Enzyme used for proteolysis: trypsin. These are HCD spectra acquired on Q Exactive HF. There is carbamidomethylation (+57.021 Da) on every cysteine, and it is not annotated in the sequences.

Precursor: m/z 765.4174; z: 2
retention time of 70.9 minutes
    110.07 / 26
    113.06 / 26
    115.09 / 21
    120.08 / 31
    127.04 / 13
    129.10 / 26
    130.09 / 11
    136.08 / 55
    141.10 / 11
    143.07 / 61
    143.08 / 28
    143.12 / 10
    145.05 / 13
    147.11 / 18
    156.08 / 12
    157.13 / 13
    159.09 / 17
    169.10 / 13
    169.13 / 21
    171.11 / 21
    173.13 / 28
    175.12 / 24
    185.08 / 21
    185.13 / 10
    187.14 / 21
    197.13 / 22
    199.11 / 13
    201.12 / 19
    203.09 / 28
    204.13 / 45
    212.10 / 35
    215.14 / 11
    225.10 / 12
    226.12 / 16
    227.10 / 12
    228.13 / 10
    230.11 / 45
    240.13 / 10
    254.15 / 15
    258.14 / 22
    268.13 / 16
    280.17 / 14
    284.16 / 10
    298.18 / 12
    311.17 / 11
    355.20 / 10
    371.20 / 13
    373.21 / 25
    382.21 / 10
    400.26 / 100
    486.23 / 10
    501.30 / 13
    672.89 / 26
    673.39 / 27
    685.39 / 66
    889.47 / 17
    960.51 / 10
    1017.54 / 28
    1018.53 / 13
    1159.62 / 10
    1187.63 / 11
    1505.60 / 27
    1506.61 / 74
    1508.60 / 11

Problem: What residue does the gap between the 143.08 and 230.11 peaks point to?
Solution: Peak-to-peak difference 87.03; matches serine (S), residue mass 87.03.

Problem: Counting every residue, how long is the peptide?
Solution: 17 residues long.

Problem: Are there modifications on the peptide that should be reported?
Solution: Nope.

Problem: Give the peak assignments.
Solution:
m/z 147.11: y1
m/z 204.13: y2
m/z 400.26: y4
m/z 501.30: y5
m/z 685.39: y7
m/z 889.47: y9
m/z 960.51: y10
m/z 1017.54: y11
m/z 1187.63: y13
m/z 143.08: b2
m/z 230.11: b3
m/z 129.10: y1-H2O
m/z 130.09: y1-NH3
m/z 212.10: b3-H2O
m/z 382.21: b5-H2O
m/z 115.09: a2
m/z 228.13: int GLG
m/z 240.13: int SLG-H2O
m/z 254.15: int PVG
m/z 258.14: int SLG
m/z 280.17: int TPV-H2O
m/z 298.18: int TPV
m/z 355.20: int TPVG
m/z 120.08: immonium F

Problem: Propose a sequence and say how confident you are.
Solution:
- AASLGLGAGFPSTPVGK, very high, 99%

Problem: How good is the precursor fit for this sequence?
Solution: m/z (calc) = 765.4197; error = -3.1 ppm.

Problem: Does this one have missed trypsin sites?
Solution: Count: 0.